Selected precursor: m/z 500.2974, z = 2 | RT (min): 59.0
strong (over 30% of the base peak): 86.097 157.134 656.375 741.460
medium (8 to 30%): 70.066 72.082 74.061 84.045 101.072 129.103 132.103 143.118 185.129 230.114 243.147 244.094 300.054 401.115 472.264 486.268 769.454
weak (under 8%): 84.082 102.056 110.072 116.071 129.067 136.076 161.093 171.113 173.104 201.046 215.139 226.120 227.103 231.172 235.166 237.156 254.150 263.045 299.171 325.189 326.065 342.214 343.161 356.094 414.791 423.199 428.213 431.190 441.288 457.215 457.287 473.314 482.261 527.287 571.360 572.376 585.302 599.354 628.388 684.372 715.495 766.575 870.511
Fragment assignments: y1 (132.10), y2 (231.17), y4 (473.31), y4++ (237.16), y5 (572.38), b2 (185.13), b3 (299.17), b4 (428.21), b5 (527.29), y6-H2O++ (342.21), a2 (157.13), NEV internal (343.16), immonium V (72.08), immonium E-H2O (84.05), immonium K-NH3 (84.08), immonium L/I (86.10), immonium E (102.06)
ID: ALNEVNKVI [98%]
Modified residues: none | Calculated mass: 998.5760 Da | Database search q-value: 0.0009 | From protein: Ubiquitin carboxyl-terminal hydrolase 9X (USP9X, Q93008) | Position in protein: 354-362 | Protein's organism: Homo sapiens | Stretches of unproven order: A1-L2, N6-K7

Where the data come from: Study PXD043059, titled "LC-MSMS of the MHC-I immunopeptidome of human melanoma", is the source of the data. The sample was obtained from Homo sapiens. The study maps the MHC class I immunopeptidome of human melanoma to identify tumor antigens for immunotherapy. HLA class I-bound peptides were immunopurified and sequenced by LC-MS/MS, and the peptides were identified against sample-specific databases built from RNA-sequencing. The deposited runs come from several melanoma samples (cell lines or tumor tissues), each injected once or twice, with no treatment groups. Experimental condition: extract: MHC class I immunoprecipitated peptides. Data were acquired on peptides that had not been treated with a protease. The spectra were recorded on orbitrap.